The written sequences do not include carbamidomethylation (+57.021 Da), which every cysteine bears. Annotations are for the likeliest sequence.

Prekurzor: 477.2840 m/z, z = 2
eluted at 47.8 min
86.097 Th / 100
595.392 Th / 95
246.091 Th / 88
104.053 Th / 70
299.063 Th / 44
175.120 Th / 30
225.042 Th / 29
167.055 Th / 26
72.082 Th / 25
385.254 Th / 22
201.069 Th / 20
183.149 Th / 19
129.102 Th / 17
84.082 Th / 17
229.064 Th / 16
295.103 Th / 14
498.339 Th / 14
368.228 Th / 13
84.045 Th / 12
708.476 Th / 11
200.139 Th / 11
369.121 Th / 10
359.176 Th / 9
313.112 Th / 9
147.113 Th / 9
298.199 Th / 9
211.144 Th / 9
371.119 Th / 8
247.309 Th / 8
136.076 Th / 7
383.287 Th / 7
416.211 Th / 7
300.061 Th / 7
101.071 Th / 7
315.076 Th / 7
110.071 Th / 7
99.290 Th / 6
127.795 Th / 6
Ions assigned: 175.120 y1 +R; 385.254 y3 +PL; 498.339 y4 +L; 595.392 y5 +P; 298.199 y5 2+; 708.476 y6 +L; 246.091 b2 +MN; 359.176 b3 +L; 368.228 y3-NH3; 229.064 b2-NH3; 183.149 internal-LP-CO; 211.144 internal-LP; 86.097 L/I immonium; 104.053 M immonium
Hits: {"MNLPLPLR": "99%"}
Mods: none | Calculated mass: 952.5528 Da | Explained intensity: 61% | Bond coverage: 5 of 7 | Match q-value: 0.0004 | Protein match: Acrosomal protein KIAA1210 (Kiaa1210, E9Q0C6) | Organism: Mus musculus | Order taken from the database: M1-N2, P6-L7

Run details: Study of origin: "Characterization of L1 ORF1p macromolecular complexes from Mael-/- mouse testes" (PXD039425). The sample was prepared from Mus musculus. Conditions of this sample: strain: C57BL/6; material: testis extract; genotype: Mael knockout; time: 3 months of age; treatment: anti-ORF1p immunoprecipitation; extract: 300 mM KCl wash; rnase treatment: none. The protease used was trypsin. For these measurements the instrument was Q Exactive and fragmentation was done by HCD.